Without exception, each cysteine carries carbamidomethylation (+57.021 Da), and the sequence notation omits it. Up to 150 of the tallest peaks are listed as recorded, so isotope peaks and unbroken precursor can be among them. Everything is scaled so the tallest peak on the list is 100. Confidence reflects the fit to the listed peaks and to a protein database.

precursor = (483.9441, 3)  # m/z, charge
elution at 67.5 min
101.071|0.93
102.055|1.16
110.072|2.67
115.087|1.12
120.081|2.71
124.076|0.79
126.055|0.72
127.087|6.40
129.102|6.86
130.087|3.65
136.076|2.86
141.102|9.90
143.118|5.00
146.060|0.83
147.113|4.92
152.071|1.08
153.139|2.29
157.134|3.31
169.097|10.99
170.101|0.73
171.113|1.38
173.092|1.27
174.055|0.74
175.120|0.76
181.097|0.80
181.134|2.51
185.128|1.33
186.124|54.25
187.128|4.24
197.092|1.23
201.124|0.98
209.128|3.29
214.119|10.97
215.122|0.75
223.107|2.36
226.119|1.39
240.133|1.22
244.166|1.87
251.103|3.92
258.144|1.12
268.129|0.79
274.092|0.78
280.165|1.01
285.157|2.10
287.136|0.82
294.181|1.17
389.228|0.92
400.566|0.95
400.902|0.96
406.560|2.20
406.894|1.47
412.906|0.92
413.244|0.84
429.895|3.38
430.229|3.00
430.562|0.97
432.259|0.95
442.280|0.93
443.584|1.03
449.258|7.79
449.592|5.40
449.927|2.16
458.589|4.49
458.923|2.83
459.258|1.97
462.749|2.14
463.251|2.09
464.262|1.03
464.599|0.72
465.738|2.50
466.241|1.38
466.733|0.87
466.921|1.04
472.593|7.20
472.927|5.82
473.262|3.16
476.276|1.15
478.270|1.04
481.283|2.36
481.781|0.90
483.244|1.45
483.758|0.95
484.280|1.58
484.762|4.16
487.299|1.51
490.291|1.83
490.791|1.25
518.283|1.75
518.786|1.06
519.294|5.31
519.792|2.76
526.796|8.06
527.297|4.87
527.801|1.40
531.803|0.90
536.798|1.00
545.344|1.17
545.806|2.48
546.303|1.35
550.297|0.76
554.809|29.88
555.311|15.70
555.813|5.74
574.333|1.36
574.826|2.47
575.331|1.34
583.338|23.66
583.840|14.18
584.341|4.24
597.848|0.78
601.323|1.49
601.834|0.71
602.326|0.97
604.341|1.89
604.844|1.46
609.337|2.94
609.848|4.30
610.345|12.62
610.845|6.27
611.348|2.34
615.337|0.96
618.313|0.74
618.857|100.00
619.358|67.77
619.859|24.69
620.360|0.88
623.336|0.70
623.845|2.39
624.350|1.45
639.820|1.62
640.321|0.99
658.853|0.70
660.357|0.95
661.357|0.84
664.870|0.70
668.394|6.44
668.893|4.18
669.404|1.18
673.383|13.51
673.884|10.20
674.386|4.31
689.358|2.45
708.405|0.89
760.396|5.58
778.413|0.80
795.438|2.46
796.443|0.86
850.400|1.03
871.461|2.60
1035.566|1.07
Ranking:
1. NVALTRSYIREK	very high
Modified residues: none
Protein match: Cytochrome P450 2C8 (CYP2C8, P10632)
Protein positions: 236-247
Taxon: Homo sapiens
Peak annotations:
* 102.055 = imm E
* 129.102 = y1-H2O
* 130.087 = y1-NH3
* 136.076 = imm Y
* 143.118 = VA-CO internal
* 147.113 = y1
* 157.134 = AL-CO internal
* 171.113 = VA internal
* 185.128 = AL internal
* 186.124 = a2
* 187.128 = a2 isotope
* 197.092 = b2-NH3
* 214.119 = b2
* 215.122 = b2 isotope
* 223.107 = SY-CO internal
* 251.103 = SY internal
* 258.144 = y2-H2O
* 268.129 = b3-NH3
* 285.157 = b3
* 389.228 = y9 3+
* 412.906 = y10 3+
* 413.244 = y10 3+ isotope
* 432.259 = y3
* 442.280 = ALTR internal
* 476.276 = y7 2+
* 478.270 = precursor-NH3 3+
* 518.283 = y8-NH3 2+
* 518.786 = y8-NH3 2+ isotope
* 526.796 = y8 2+
* 527.297 = y8 2+ isotope
* 527.801 = y8 2+ 2nd isotope
* 545.344 = y4
* 574.333 = y9-H2O 2+
* 574.826 = y9-NH3 2+
* 575.331 = y9-NH3 2+ isotope
* 583.338 = y9 2+
* 583.840 = y9 2+ isotope
* 584.341 = y9 2+ 2nd isotope
* 609.848 = y10-H2O 2+
* 610.345 = y10-NH3 2+
* 610.845 = y10-NH3 2+ isotope
* 611.348 = y10-NH3 2+ 2nd isotope
* 618.857 = y10 2+
* 619.358 = y10 2+ isotope
* 619.859 = y10 2+ 2nd isotope
* 620.360 = y10 2+ 3rd isotope
* 668.394 = y11 2+
* 668.893 = y11 2+ isotope
* 708.405 = y5
* 778.413 = y6-NH3
* 795.438 = y6
* 796.443 = y6 isotope
* 1035.566 = y8-NH3

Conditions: The biological source of the sample is Homo sapiens. Conditions of this sample: method: Q Exactive, LC-MS/MS. The protease used was trypsin. Fragmentation was carried out by HCD.